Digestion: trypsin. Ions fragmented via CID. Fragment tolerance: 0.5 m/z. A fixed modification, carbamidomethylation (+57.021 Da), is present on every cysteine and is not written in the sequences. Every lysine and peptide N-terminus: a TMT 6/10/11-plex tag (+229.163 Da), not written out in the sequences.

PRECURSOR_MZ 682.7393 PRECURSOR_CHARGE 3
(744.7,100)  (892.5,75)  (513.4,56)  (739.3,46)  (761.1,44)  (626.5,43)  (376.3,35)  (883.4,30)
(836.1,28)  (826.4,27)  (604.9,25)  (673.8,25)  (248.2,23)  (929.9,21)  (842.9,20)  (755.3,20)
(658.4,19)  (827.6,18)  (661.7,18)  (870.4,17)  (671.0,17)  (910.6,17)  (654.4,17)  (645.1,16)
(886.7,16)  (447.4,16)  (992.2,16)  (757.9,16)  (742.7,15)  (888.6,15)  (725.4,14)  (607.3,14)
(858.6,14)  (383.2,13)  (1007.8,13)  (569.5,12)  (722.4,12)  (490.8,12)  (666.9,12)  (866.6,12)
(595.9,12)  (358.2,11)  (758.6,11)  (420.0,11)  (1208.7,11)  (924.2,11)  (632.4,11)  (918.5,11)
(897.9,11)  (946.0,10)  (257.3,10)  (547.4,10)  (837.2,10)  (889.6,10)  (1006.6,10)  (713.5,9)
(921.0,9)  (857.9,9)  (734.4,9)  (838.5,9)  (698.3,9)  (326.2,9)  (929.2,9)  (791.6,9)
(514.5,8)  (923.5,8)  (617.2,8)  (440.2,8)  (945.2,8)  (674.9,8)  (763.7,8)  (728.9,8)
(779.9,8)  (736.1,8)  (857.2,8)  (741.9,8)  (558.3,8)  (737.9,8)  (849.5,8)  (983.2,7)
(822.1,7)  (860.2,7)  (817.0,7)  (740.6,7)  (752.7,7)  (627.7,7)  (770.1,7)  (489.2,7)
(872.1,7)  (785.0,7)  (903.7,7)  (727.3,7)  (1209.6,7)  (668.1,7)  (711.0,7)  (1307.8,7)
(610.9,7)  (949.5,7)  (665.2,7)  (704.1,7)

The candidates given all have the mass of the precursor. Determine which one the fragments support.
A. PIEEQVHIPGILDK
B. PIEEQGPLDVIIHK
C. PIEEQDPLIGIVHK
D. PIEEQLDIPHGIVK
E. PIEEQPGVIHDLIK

B fits best.

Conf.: 99%
Fragment annotation: [(257.3, "y2^2"), (358.2, "y1-18"), (376.3, "y1"), (420.0, "y5^2"), (440.2, "b2"), (490.8, "b7^2"), (513.4, "y2"), (514.5, "y2 isotope"), (547.4, "b8^2"), (569.5, "b3"), (595.9, "b9-18^2"), (604.9, "b9^2"), (610.9, "y9^2"), (626.5, "y3"), (654.4, "b10^2"), (711.0, "b11^2"), (739.3, "y11^2"), (826.4, "b5"), (827.6, "b5 isotope"), (836.1, "b13^2"), (838.5, "y5"), (883.4, "b6"), (1208.7, "b9"), (1209.6, "b9 isotope"), (1307.8, "b10")]